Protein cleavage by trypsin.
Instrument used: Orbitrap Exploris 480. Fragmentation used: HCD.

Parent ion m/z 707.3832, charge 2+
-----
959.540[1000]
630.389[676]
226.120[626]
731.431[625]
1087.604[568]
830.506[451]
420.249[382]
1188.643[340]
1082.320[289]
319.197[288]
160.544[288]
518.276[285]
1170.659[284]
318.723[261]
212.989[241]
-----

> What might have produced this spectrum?
GPATQEVTPITTAK
Confidence: confident

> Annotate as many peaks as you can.
959.540 [y9+], 630.389 [y6+], 226.120 [b3+], 731.431 [y7+], 1087.604 [y10+], 830.506 [y8+], 420.249 [y4+], 1188.643 [y11+], 319.197 [y3+], 1170.659 [y11-H2O+]

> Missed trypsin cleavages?
There are none.

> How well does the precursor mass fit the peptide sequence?
Since the calculated m/z is 707.3828, the error works out to +0.5 ppm.

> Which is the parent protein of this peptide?
E3 SUMO-protein ligase RanBP2 (BV898_12602, A0A1W0WDG6, Hypsibius exemplaris), residues 324 to 337.